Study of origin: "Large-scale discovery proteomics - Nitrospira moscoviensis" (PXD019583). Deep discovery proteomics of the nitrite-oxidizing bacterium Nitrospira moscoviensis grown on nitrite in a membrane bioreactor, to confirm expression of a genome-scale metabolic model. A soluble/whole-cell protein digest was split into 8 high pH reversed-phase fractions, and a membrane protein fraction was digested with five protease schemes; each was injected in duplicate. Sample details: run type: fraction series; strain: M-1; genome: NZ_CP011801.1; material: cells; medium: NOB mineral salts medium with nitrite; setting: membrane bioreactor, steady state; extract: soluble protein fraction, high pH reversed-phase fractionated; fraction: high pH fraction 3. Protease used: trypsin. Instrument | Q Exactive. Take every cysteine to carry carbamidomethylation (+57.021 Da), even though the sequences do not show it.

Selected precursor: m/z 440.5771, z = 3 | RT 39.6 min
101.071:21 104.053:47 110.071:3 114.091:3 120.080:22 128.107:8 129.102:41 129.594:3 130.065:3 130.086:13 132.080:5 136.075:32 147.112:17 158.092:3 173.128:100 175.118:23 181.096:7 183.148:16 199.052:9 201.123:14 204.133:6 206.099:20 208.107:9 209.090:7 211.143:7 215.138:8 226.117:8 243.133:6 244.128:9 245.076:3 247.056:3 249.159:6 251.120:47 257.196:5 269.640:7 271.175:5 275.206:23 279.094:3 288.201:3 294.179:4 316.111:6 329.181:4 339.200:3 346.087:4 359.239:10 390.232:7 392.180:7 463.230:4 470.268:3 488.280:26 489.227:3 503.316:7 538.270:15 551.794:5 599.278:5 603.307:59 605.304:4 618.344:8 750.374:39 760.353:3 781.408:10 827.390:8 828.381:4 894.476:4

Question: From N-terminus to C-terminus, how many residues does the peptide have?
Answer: 11 residues in total.

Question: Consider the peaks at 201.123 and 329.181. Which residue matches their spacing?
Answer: Gap 128.058: glutamine (Q), residue mass 128.059.

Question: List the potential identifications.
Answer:
- SIQPLYDIDKK: high

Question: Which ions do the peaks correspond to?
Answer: {"173.128": "a2+", "129.102": "y1-H2O+", "136.075": "Imm-Y", "275.206": "y2+", "101.071": "Imm-Q", "147.112": "y1+", "201.123": "b2+", "130.086": "y1-NH3+", "781.408": "y6+", "618.344": "y5+", "503.316": "y4+", "390.232": "y3+", "392.180": "LYD internal", "551.794": "y9-NH3++", "257.196": "y2-H2O+", "329.181": "b3+", "129.594": "y2-NH3++", "339.200": "IQP internal"}